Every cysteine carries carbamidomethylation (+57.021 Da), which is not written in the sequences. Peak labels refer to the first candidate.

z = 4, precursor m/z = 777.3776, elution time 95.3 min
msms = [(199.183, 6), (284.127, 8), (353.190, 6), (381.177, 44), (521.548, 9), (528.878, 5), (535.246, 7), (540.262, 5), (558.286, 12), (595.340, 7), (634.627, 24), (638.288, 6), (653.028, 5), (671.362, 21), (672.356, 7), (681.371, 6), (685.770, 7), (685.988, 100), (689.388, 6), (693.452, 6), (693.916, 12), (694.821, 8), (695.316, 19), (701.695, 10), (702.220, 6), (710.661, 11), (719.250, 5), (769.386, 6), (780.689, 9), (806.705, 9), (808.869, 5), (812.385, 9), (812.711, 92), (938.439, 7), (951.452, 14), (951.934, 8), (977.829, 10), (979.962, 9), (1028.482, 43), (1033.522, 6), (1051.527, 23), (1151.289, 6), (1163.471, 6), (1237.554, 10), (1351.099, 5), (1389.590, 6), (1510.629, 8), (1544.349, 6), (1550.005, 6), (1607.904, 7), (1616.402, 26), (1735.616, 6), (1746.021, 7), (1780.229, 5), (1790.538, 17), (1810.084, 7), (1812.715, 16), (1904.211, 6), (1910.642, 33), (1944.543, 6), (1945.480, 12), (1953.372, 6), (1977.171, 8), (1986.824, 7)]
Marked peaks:
  685.988 y19+++
  812.711 y23+++
  381.177 internal-EPPG
  1028.482 y19++
  634.627 y17+++
  1051.527 b10+
  671.362 b6+
  695.316 y12++
  951.452 y17++
  979.962 y18++
  199.183 a2+
  1389.590 y12+
  1033.522 b10-H2O+
  808.869 y14++
Peptide call: LLDSLEPPGEPGPSTNIPEN[Deamidated]DTVDGREEK (prob. 35%); else LLDSLEPPGEPGPSTN[Deamidated]IPENDTVDGREEK (prob. 20%); else another sequence or form (prob. 45%)
Localization is not certain.

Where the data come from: The sample was sourced from Homo sapiens. Protease for the digest: trypsin. The spectra were recorded with HCD fragmentation.